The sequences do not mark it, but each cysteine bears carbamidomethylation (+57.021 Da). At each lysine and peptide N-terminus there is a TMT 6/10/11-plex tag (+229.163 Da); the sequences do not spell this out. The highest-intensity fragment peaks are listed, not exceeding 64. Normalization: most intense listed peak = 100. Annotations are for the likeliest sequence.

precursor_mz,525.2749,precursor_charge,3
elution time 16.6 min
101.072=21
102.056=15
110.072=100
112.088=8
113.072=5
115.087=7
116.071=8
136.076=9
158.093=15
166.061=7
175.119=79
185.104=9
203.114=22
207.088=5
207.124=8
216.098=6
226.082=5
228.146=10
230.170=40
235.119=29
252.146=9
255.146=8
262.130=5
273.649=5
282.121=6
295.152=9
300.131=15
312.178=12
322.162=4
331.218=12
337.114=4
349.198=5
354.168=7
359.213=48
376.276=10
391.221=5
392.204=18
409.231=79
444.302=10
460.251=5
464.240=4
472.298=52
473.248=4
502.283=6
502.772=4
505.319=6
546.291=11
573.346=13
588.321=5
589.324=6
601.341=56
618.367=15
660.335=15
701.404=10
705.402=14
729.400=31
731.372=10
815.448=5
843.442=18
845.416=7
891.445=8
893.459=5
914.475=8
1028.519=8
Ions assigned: 175.119 (y1 +R), 312.178 (y2 +H), 409.231 (y3 +P), 546.291 (y4 +H), 273.649 (y4^2+), 660.335 (y5 +N), 731.372 (y6 +A), 845.416 (y7 +N), 359.213 (b1 +E), 472.298 (b2 +L), 601.341 (b3 +E), 729.400 (b4 +Q), 843.442 (b5 +N), 914.475 (b6 +A), 1028.519 (b7 +N), 158.093 (y1-17), 295.152 (y2-17), 391.221 (y3-18), 392.204 (y3-17), 331.218 (a1), 444.302 (a2), 573.346 (a3), 701.404 (a4), 815.448 (a5), 207.124 (internal-HP-28), 235.119 (internal-HP), 300.131 (internal-NAN), 101.072 (imm(Q)), 102.056 (imm(E)), 110.072 (imm(H)), 112.088 (imm(R-17)), 230.170 (tag ion)
Candidate peptides:
- ELEQNANHPHR (99%)
Formula: C63[13C]4H105N22[15N]O21
Theoretical neutral mass: 1572.7960 Da
Share of listed intensity explained: 77%
Taxon: Mus musculus
Residues the ladder does not order: none

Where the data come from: The origin of the sample is Mus musculus. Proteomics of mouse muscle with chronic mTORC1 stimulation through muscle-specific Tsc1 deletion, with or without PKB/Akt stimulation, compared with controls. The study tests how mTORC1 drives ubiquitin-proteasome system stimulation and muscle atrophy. Recorded for this sample: material: skeletal muscle. The digestion used trypsin. Acquired on Q Exactive HF.